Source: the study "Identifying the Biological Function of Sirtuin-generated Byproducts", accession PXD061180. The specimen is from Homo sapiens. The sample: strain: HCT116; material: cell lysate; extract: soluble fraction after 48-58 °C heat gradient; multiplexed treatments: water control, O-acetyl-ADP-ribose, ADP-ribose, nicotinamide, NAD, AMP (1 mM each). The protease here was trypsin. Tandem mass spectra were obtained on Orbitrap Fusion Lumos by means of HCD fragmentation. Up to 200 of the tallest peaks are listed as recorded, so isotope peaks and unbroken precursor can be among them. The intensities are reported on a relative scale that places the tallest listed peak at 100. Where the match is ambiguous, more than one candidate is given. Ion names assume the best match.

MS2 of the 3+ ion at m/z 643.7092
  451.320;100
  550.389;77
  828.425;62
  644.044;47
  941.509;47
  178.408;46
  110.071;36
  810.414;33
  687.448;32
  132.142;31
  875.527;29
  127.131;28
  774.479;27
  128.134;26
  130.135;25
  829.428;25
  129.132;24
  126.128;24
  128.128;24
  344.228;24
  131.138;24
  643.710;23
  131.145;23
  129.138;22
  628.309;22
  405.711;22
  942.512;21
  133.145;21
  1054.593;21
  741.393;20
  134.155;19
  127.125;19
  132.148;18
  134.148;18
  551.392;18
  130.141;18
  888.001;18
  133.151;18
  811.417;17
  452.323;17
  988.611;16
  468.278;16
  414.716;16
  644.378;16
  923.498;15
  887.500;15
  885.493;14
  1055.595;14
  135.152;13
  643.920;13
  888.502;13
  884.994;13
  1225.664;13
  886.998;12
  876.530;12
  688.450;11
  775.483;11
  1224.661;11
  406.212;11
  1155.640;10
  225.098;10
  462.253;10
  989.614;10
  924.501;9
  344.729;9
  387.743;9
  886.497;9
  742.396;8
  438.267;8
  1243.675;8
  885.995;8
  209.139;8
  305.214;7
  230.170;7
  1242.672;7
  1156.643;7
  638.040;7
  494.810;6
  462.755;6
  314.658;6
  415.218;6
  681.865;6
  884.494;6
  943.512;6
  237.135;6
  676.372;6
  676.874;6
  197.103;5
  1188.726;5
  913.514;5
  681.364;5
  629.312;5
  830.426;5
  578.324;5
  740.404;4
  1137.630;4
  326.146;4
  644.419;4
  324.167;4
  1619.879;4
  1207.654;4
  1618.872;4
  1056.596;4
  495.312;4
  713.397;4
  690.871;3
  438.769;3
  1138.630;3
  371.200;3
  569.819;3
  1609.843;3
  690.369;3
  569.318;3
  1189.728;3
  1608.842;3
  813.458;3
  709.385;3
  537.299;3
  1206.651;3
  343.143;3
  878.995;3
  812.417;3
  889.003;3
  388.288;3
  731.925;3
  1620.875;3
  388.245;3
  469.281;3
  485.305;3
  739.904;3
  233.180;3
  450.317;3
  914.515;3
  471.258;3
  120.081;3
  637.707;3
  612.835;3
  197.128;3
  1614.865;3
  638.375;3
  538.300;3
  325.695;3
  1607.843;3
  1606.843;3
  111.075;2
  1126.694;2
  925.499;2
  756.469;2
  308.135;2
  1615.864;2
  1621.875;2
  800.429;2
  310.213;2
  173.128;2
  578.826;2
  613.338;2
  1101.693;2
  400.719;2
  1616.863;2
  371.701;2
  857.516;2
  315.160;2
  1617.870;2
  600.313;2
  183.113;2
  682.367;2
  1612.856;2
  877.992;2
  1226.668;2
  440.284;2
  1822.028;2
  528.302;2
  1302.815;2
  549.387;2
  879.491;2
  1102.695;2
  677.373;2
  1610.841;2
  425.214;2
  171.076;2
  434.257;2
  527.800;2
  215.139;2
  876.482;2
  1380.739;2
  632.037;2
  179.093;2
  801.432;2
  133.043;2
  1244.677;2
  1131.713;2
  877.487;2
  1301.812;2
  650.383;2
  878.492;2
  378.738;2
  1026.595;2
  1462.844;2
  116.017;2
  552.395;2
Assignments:
  110.071 immonium H
  111.075 immonium H 13C
  126.128 tag reporter
  127.125 tag reporter
  127.131 tag reporter
  128.128 tag reporter
  128.134 tag reporter
  129.132 tag reporter
  129.138 tag reporter
  130.135 tag reporter
  130.141 tag reporter
  131.138 tag reporter
  131.145 tag reporter
  132.142 tag reporter
  132.148 tag reporter
  133.043 immonium C(cam)
  133.145 tag reporter
  133.151 tag reporter
  134.148 tag reporter
  134.155 tag reporter
  135.152 tag reporter
  197.103 SH-CO internal
  197.128 LT-H2O internal
  209.139 HV-CO internal
  215.139 LT internal
  225.098 SH internal
  237.135 HV internal
  305.214 cleaved tag
  308.135 TSH-H2O internal
  324.167 SHV internal
  326.146 TSH internal
  344.228 y3(2+)
  344.729 y3(2+) 13C
  378.738 y4-H2O(2+)
  387.743 y4(2+)
  388.245 y4(2+) 13C
  425.214 TSHV internal
  438.267 y5(2+)
  438.769 y5(2+) 13C
  440.284 a1
  451.320 y1
  452.323 y1 13C
  468.278 b1
  469.281 b1 13C
  494.810 y6(2+)
  495.312 y6(2+) 13C
  550.389 y2
  551.392 y2 13C
  552.395 y2 13C2
  600.313 a2
  628.309 b2
  629.312 b2 13C
  637.707 prec-H2O(3+)
  638.040 prec-NH3(3+)
  638.375 prec-NH3(3+) 13C
  643.710 prec(3+)
  644.044 prec(3+) 13C
  644.378 prec(3+) 13C2
  681.364 b9-H2O(2+)
  681.865 b9-H2O(2+) 13C
  682.367 b9-H2O(2+) 13C2
  687.448 y3
  688.450 y3 13C
  690.369 b9(2+)
  690.871 b9(2+) 13C
  713.397 a3
  739.904 b10(2+)
  740.404 b10(2+) 13C
  741.393 b3
  742.396 b3 13C
  756.469 y4-H2O
  774.479 y4
  775.483 y4 13C
  800.429 a4
  801.432 a4 13C
  810.414 b4-H2O
  811.417 b4-H2O 13C
  812.417 b4-H2O 13C2
  828.425 b4
  829.428 b4 13C
  830.426 b4 13C2
  857.516 y5-H2O
  875.527 y5
  876.530 y5 13C
  913.514 a5
  914.515 a5 13C
  923.498 b5-H2O
  924.501 b5-H2O 13C
  925.499 b5-H2O 13C2
  941.509 b5
  942.512 b5 13C
  943.512 b5 13C2
  988.611 y6
  989.614 y6 13C
  1026.595 a6
  1054.593 b6
  1055.595 b6 13C
  1056.596 b6 13C2
  1101.693 y7
  1102.695 y7 13C
  1137.630 b7-H2O
  1138.630 b7-H2O 13C
  1155.640 b7
  1156.643 b7 13C
  1188.726 y8
  1189.728 y8 13C
  1224.661 b8-H2O
  1225.664 b8-H2O 13C
  1226.668 b8-H2O 13C2
  1242.672 b8
  1243.675 b8 13C
  1244.677 b8 13C2
  1301.812 y9
  1302.815 y9 13C
Interpretation: [TMTpro]-YC[Carbamidomethyl]LSILTSHVK[TMTpro] - 99%
Modified residues: a TMTpro tag on the N-terminus, carbamidomethylation on C2 and a TMTpro tag on K11
Elemental formula: C75[13C]14H147N17[15N]4O23S
Theoretical neutral mass: 1928.1050 Da
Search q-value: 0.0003
Protein: Elongator complex protein 1 (ELP1, O95163)
Protein positions: 835-845
Protein's organism: Homo sapiens
Neutral mass: 1928.106 Da
Order taken from the database: none